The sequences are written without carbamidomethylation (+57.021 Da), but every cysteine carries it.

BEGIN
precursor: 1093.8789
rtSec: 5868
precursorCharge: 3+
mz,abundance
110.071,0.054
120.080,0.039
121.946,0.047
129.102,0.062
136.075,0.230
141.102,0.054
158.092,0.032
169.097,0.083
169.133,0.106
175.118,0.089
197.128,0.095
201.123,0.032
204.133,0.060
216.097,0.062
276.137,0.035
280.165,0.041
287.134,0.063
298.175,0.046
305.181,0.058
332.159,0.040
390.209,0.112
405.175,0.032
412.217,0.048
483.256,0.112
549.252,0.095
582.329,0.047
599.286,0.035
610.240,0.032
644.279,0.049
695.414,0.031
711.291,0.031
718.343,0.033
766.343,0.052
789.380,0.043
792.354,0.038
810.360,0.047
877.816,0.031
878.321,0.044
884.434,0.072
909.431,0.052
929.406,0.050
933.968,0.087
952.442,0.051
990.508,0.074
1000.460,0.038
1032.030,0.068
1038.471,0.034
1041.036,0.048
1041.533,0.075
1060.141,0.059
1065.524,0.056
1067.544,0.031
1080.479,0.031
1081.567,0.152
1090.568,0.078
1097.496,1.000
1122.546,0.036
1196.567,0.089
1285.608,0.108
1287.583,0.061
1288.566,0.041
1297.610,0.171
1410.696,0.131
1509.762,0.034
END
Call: M[Oxidation]KETAEAYLGQPVKHAVITVPAYFNDSQR
P(correct): 90%
Other candidates: -
Chemical formula: C146H227N39O45S | Calculated mass: 3278.6394 Da | Mass error: -7.5 ppm | Share of listed intensity explained: 57% | Cleavages seen: 11 of 28 | Protein's organism: Homo sapiens
Labelled peaks: 175.118 = y1 +R, 390.209 = y3 +SQ, 766.343 = y6 +FND, 929.406 = y7 +Y, 1097.496 = y9 +PA, 549.252 = y9++, 1196.567 = y10 +V, 1297.610 = y11 +T, 1410.696 = y12 +I, 1509.762 = y13 +V, 276.137 = b2 +M[Oxidation]K, 405.175 = b3 +E, 158.092 = y1-NH3, 1080.479 = y9-NH3, 141.102 = int(PA-CO), 169.097 = int(PA), 169.133 = int(PV-CO), 197.128 = int(PV), 201.123 = int(TV), 216.097 = int(SQ), 280.165 = int(TVP-H2O), 298.175 = int(TVP), 332.159 = int(PAY), 110.071 = imm(H), 120.080 = imm(F), 136.075 = imm(Y)

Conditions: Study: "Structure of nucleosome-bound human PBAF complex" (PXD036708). Organism: Homo sapiens. Peptides were generated by digestion with trypsin. MS/MS on Q Exactive, fragmentation by HCD.